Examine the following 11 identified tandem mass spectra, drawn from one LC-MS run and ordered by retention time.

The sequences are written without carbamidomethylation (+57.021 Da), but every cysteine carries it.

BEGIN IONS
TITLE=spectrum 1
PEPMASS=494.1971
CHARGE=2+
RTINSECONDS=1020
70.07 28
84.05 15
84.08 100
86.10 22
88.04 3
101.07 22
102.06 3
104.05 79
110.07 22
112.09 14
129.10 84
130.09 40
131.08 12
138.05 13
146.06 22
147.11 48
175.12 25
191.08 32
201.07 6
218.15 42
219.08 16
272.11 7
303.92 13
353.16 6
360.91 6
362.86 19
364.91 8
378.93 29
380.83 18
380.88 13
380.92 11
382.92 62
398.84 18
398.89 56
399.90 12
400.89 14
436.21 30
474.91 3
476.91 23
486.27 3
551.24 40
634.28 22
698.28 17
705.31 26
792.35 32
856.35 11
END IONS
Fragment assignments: 175.12: y1 +R, 436.21: y4 +SSS, 551.24: y5 +D, 698.28: y6 +M[+15.9949], 856.35: y8 +SA, 219.08: b2 +MS, 634.28: y6-CH4SO, 705.31: y7-CH4SO, 792.35: y8-CH4SO, 201.07: b2-H2O, 272.11: b3-H2O, 191.08: a2, 88.04: imm(D), 104.05: imm(M), 112.09: imm(R-NH3)
Peptide: MSAM[+15.9949]DSSSR
Confidence: 0.99
Error: -0.1 ppm

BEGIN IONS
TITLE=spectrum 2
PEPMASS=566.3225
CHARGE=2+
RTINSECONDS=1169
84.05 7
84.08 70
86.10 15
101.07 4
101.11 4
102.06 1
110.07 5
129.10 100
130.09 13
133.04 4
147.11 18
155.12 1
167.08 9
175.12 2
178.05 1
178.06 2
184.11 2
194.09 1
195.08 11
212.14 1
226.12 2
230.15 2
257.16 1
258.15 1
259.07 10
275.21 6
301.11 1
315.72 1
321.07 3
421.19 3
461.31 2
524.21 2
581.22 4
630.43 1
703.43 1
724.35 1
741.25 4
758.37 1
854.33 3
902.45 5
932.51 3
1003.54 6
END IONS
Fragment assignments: 147.11: y1 +K, 275.21: y2 +K, 461.31: y4 +SV, 703.43: y6 +LE, 932.51: y8 +ND, 1003.54: y9 +A, 758.37: b7, 129.10: y1-H2O, 130.09: y1-NH3, 101.11: a1, 301.11: internal AND, 84.05: imm(E-H2O), 84.08: imm(K-NH3), 86.10: imm(L/I), 102.06: imm(E)
Peptide: KANDLESVKK
Confidence: 0.99
Error: +0.8 ppm
Another precursor seems to contribute: QM[+15.9949]ICCCNK, 2+, precursor 565.22. Ions: 421.19: y3, 581.22: y4, 741.25: y5, 854.33: y6

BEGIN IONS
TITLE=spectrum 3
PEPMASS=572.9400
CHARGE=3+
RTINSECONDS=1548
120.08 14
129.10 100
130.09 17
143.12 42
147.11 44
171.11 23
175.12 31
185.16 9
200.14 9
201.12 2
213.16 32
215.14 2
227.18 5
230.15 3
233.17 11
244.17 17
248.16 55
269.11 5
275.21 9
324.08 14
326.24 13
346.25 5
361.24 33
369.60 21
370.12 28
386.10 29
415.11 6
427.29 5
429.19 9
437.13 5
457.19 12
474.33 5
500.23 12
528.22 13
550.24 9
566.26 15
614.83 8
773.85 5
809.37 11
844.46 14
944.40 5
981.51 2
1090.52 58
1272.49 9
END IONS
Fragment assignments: 147.11: y1 +K, 275.21: y2 +K, 346.25: y3 +A, 1090.52: y10, 773.85: y14^2+, 809.37: y15^2+ +A, 171.11: b2 +VA, 129.10: y1-H2O, 130.09: y1-NH3, 143.12: a2, 230.15: a3, 457.19: internal STMH
Peptide: VASTMHPCSAAEEAKK
Confidence: 0.90
Error: +0.6 ppm

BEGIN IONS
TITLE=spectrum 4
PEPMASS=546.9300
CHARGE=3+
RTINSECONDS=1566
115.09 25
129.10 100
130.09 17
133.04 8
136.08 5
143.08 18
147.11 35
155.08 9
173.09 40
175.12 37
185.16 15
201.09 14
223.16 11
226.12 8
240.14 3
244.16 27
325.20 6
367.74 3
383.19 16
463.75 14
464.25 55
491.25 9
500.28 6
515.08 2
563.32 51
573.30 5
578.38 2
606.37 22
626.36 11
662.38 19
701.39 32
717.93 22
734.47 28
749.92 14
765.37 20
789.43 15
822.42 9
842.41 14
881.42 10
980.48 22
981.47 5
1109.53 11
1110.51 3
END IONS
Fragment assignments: 175.12: y1 +R, 464.25: y4 +STT, 563.32: y5 +V, 662.38: y6 +V, 822.42: y7 +C, 980.48: y9 +GT, 1109.53: y10 +E, 201.09: b2 +AE, 173.09: a2, 133.04: imm(C(cam))
Peptide: AESNKEGTCVVSTTR
Confidence: 0.99
Error: +0.2 ppm

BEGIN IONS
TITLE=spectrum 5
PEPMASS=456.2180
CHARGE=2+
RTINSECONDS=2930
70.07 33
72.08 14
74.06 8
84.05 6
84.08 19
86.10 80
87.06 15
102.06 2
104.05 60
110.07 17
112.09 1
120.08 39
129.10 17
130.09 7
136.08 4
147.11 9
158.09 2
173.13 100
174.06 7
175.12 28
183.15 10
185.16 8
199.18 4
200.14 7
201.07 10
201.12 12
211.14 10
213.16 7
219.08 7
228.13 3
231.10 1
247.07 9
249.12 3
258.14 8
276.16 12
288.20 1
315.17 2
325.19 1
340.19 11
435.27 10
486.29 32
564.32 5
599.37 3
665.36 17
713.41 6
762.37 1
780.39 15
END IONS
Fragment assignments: 175.12: y1 +R, 288.20: y2 +L, 435.27: y3 +F, 564.32: y4 +E, 665.36: y5 +T, 780.39: y6 +D, 247.07: b2 +MD, 158.09: y1-NH3, 762.37: y6-H2O, 219.08: a2, 231.10: internal TE, 74.06: imm(T), 84.05: imm(E-H2O), 86.10: imm(L/I), 102.06: imm(E), 104.05: imm(M), 112.09: imm(R-NH3), 120.08: imm(F)
Peptide: MDTEFLR
Confidence: 0.99
Error: -0.4 ppm

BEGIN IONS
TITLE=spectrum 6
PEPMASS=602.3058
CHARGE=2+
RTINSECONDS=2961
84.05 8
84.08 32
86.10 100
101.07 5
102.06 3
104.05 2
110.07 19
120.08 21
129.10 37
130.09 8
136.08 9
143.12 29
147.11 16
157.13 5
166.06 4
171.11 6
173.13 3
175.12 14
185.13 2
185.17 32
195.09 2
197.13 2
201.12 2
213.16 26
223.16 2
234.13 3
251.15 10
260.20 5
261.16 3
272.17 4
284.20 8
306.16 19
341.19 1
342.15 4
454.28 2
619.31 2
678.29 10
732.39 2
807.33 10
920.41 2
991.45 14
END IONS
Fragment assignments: 175.12: y1 +R, 306.16: y2 +M, 678.29: y6, 807.33: y7 +E, 920.41: y8 +I, 991.45: y9 +A, 213.16: b2 +IV, 284.20: b3 +A, 185.17: a2, 143.12: internal VA-CO, 157.13: internal AI-CO, 171.11: internal VA, 185.13: internal AI, 84.05: imm(E-H2O), 86.10: imm(L/I), 102.06: imm(E), 104.05: imm(M)
Peptide: IVAIEGAEDMR
Confidence: 0.99
Error: +0.4 ppm

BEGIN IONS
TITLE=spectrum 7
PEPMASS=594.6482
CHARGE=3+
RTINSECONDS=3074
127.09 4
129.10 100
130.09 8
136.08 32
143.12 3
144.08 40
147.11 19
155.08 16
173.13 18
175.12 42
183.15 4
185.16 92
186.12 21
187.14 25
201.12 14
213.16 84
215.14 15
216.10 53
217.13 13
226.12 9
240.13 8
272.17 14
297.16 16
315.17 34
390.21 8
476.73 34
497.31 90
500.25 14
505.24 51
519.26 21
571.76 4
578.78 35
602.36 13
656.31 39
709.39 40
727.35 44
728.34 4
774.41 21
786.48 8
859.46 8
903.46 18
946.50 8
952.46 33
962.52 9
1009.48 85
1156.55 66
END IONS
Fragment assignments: 175.12: y1 +R, 390.21: y3 +QS, 519.26: y4 +E, 656.31: y5 +H, 727.35: y6 +A, 952.46: y8 +PQ, 476.73: y8^2+, 1009.48: y9 +G, 505.24: y9^2+, 1156.55: y10 +F, 578.78: y10^2+, 213.16: b2 +VL, 185.16: a2, 127.09: internal GP-CO, 155.08: internal GP, 173.13: internal VT-CO, 201.12: internal VT, 216.10: internal TN, 226.12: internal PQ, 297.16: internal PQA, 315.17: internal VTN
Peptide: VLVTNVFGPQAHEQSR
Confidence: 0.99
Error: +0.4 ppm

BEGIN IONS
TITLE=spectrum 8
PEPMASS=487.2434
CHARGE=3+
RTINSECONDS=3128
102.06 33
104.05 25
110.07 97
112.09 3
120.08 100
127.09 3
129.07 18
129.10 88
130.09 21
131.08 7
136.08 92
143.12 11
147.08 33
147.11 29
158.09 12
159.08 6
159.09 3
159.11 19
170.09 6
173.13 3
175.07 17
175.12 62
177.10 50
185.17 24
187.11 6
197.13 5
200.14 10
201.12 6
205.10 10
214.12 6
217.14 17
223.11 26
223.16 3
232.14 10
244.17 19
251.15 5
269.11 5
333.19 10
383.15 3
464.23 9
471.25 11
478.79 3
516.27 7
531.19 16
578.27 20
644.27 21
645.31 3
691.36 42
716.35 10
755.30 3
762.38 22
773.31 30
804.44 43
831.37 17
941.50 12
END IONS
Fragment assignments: 175.12: y1 +R, 333.19: y3 +GT, 464.23: y4 +M, 578.27: y5 +N, 691.36: y6 +L, 804.44: y7 +L, 941.50: y8 +H, 471.25: y8^2+, 175.07: b2 +SS, 158.09: y1-NH3, 147.08: a2, 383.15: internal NMH, 104.05: imm(M), 110.07: imm(H), 112.09: imm(R-NH3)
Peptide: SSVNMHLLNMGTR
Confidence: 0.99
Error: +0.8 ppm

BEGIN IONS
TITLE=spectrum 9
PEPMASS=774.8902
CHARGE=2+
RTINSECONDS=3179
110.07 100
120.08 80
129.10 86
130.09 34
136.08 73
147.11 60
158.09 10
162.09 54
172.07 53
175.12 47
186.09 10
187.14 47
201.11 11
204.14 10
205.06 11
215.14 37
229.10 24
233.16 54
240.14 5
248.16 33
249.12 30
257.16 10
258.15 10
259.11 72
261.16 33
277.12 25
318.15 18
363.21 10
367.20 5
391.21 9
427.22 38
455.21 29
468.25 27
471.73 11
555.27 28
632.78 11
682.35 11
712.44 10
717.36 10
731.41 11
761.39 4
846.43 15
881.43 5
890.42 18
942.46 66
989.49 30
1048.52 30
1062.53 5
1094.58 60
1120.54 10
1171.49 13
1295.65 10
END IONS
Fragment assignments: 147.11: y1 +K, 248.16: y2 +T, 468.25: y4 +GY, 555.27: y5 +S, 1094.58: y10, 205.06: b2 +M[+15.9949]G, 318.15: b3 +L, 455.21: b4 +H, 881.43: b8, 129.10: y1-H2O, 130.09: y1-NH3, 391.21: b4-CH4SO, 1120.54: b11-H2O, 427.22: a4, 240.14: internal ISG-H2O, 258.15: internal ISG, 110.07: imm(H), 136.08: imm(Y)
Peptide: M[+15.9949]GLHPSEIISGYTK
Confidence: 0.99
Error: +0.3 ppm | Protein match: T-complex protein 1 subunit theta (CCT8, Q94K05)

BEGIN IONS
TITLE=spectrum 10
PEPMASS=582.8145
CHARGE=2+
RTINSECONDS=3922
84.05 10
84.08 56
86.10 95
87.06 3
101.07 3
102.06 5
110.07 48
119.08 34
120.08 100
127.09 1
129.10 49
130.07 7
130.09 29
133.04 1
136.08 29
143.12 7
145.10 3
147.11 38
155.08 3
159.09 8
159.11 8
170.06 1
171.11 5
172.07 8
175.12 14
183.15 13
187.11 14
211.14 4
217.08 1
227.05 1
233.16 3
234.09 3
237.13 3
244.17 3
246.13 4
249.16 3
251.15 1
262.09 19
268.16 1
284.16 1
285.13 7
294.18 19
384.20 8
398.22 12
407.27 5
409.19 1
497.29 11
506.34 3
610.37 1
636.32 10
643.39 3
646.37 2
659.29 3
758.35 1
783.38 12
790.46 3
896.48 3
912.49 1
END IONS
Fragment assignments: 147.11: y1 +K, 294.18: y2 +F, 407.27: y3 +L, 506.34: y4 +V, 643.39: y5 +H, 790.46: y6 +F, 262.09: b2 +TC, 659.29: b5 +LFH, 129.10: y1-H2O, 130.09: y1-NH3, 234.09: a2, 237.13: internal HV, 384.20: internal FHV, 398.22: internal LFH, 497.29: internal LFHV, 84.08: imm(K-NH3), 86.10: imm(L/I), 110.07: imm(H), 120.08: imm(F), 133.04: imm(C(cam))
Peptide: TCLFHVLFK
Confidence: 0.99
Error: -1.4 ppm

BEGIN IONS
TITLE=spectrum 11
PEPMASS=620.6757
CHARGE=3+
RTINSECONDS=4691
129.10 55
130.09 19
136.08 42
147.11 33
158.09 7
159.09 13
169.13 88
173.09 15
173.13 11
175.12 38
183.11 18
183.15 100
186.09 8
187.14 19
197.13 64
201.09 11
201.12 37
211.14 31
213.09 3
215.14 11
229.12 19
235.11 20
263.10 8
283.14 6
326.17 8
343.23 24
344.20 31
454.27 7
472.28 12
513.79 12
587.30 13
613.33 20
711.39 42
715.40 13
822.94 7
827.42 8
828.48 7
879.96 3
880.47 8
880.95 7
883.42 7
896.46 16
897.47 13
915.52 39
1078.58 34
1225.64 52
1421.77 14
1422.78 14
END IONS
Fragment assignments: 147.11: y1 +K, 343.23: y3 +PV, 472.28: y4 +E, 587.30: y5 +D, 715.40: y6 +K, 828.48: y7 +L, 915.52: y8 +S, 1078.58: y9 +Y, 1225.64: y10 +F, 613.33: y10^2+, 1421.77: y12 +PV, 711.39: y12^2+, 229.12: b2 +ID, 326.17: b3 +P, 129.10: y1-H2O, 130.09: y1-NH3, 454.27: y4-H2O, 201.12: a2, 344.20: internal PVF, 136.08: imm(Y), 1422.78: y12 isotope
Peptide: IDPLPVFYSLKDEPVK
Confidence: 0.99
Error: -1.5 ppm

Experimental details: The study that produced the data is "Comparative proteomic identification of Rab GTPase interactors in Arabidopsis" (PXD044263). The analysed material came from Arabidopsis thaliana. Sample conditions: strain: Col-0; material: roots; treatment: naphthyl acetic acid; dose: 5 µM; time: 3 days after treatment (17 days growth); medium: 0.3x Murashige and Skoog, 1% sucrose, liquid; extract: anti-GFP co-immunoprecipitation of crosslinked microsomes. Digestion enzyme: trypsin. Acquisition instrument: Q Exactive.